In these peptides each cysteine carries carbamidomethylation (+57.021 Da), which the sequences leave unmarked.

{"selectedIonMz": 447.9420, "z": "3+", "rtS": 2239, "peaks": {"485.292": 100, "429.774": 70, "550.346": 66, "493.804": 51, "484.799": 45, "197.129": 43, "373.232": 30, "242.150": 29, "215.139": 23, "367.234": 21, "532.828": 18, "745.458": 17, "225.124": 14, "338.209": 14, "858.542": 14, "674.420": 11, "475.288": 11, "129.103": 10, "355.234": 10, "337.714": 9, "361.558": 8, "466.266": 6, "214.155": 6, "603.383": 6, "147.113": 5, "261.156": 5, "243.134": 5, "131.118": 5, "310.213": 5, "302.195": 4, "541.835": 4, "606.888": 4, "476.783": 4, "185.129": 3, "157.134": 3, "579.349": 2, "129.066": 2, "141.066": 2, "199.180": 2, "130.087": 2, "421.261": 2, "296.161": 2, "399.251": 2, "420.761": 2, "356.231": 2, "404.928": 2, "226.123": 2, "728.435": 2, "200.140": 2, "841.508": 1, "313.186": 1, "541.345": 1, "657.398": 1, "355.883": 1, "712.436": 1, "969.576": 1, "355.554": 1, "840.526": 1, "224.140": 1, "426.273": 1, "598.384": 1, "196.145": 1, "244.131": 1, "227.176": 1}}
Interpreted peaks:
129.10,y1-H2O+
130.09,y1-NH3+
147.11,y1+
157.13,internal LA-CO
185.13,internal LA
199.18,internal LL-CO
200.14,internal AK
214.16,internal LQ-CO
215.14,a2+
225.12,b2-H2O+
227.18,internal LL
242.15,internal LQ
243.13,b2+
244.13,y2-NH3+
261.16,y2+
302.20,y5++
313.19,internal QLA
337.71,y6++
338.21,b3-H2O+
355.23,internal LLQ
356.23,y3-H2O+
367.23,y10+++
373.23,y7++
404.93,y11+++
421.26,y8-NH3++
426.27,internal LQLA
429.77,y8++
466.27,b4-H2O+
475.29,y4+
485.29,y9-NH3++
493.80,y9++
541.35,y10-H2O++
541.84,y10-NH3++
550.35,y10++
579.35,b5-H2O+
603.38,y5+
606.89,y11++
657.40,y6-NH3+
674.42,y6+
728.44,y7-NH3+
745.46,y7+
840.53,y8-H2O+
841.51,y8-NH3+
858.54,y8+
969.58,y9-NH3+
Possible peptides:
1) ELLQLAAKTLNK, probability 99%
Elemental formula: C60H108N16O18
Bond coverage: 10 of 11
Neutral mass: 1340.804 Da
Order taken from the database: T9-L10

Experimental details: Conditions of this sample: run type: standard. The fragmentation method was HCD. No biological sample was used; the peptides were synthesised.